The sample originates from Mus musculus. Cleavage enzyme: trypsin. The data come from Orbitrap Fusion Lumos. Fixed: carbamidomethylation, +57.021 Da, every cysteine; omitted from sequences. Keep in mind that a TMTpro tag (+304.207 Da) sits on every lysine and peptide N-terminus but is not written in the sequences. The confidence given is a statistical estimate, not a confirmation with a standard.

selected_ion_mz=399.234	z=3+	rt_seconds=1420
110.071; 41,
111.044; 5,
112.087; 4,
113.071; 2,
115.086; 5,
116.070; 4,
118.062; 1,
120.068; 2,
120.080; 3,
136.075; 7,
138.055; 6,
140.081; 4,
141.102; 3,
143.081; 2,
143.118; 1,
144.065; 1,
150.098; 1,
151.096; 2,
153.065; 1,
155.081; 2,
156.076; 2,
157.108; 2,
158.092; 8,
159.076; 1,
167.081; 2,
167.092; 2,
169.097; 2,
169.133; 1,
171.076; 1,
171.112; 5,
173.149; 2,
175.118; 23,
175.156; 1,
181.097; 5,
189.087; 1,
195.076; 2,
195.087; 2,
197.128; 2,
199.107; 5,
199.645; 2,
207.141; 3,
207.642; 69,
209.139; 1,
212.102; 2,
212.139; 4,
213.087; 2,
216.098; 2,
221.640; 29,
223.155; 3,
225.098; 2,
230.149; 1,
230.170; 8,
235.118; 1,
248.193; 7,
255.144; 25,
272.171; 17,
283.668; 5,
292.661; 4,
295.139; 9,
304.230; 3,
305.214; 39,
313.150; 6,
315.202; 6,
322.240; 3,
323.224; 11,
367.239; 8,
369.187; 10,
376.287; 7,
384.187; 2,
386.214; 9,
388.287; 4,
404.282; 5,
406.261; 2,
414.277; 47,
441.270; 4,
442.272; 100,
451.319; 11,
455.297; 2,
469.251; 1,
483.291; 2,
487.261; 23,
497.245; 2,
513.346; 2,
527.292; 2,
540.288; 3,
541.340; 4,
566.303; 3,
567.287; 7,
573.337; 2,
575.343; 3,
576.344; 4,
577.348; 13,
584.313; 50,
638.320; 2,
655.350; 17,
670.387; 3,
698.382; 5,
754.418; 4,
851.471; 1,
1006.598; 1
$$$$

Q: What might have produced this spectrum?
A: HVAPTNPR (very strong)

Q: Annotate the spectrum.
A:
m/z 110.07: Imm-H
m/z 112.09: Imm-R-NH3
m/z 141.10: AP-CO internal
m/z 143.12: VA-CO internal
m/z 157.11: y1-H2O
m/z 158.09: y1-NH3
m/z 169.10: AP internal
m/z 171.11: VA internal
m/z 175.12: y1
m/z 181.10: PT-H2O internal
m/z 199.11: PT internal
m/z 212.10: NP internal
m/z 216.10: TN internal
m/z 221.64: b1++
m/z 255.14: y2-NH3
m/z 272.17: y2
m/z 292.66: y5++
m/z 295.14: PTN-H2O internal
m/z 305.21: intact tag
m/z 313.15: PTN internal
m/z 369.19: y3-NH3
m/z 384.19: APTN internal
m/z 386.21: y3
m/z 414.28: a1
m/z 442.27: b1
m/z 469.25: y4-H2O
m/z 487.26: y4
m/z 513.35: a2
m/z 541.34: b2
m/z 566.30: y5-H2O
m/z 567.29: y5-NH3
m/z 584.31: y5
m/z 638.32: y6-NH3
m/z 655.35: y6
m/z 754.42: y7

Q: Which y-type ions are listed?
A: y1, y2, y3, y4, y5, y6 and y7.